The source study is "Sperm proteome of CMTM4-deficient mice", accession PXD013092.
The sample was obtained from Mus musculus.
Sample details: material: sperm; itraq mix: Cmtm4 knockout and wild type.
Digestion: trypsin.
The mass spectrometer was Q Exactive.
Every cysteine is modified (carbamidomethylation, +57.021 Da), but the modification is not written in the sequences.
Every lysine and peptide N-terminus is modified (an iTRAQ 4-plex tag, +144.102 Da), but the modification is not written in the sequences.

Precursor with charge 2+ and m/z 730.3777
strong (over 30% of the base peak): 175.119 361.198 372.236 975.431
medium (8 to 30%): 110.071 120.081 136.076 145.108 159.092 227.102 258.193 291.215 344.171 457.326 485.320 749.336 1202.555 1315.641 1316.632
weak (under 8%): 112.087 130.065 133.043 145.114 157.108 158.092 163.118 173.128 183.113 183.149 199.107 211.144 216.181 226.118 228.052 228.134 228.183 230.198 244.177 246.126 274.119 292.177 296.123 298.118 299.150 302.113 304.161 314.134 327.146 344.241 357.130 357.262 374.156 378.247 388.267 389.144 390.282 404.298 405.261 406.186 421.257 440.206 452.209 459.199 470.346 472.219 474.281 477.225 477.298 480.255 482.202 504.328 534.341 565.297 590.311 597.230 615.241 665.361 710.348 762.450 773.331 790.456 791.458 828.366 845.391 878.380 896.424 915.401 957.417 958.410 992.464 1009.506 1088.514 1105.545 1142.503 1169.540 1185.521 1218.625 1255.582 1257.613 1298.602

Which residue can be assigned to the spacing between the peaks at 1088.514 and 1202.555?
The difference is 114.041, which corresponds to asparagine (N), residue mass 114.043.

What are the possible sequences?
LNLPESWDWR
Confidence: near certain, 99%

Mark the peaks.
112.087 (imm. R-NH3), 145.108 (whole tag), 157.108 (y1-H2O), 158.092 (y1-NH3), 159.092 (imm. W), 175.119 (y1), 183.149 (internal LP-CO), 199.107 (internal PE-CO), 211.144 (internal LP), 227.102 (internal PE), 228.134 (internal NL), 230.198 (a1), 258.193 (b1), 274.119 (internal SW), 296.123 (internal PES-H2O), 302.113 (internal WD), 314.134 (internal PES), 344.171 (y2-NH3), 344.241 (a2), 361.198 (y2), 372.236 (b2), 389.144 (internal SWD), 457.326 (a3), 459.199 (y3-NH3), 485.320 (b3), 615.241 (internal PESWD), 749.336 (y5), 878.380 (y6), 957.417 (y7-H2O), 958.410 (y7-NH3), 975.431 (y7), 1088.514 (y8), 1185.521 (y9-NH3), 1202.555 (y9)

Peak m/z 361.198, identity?
m/z: 361.198 | Ion: y2 | Description: the last 2 residues (WR), charge 1+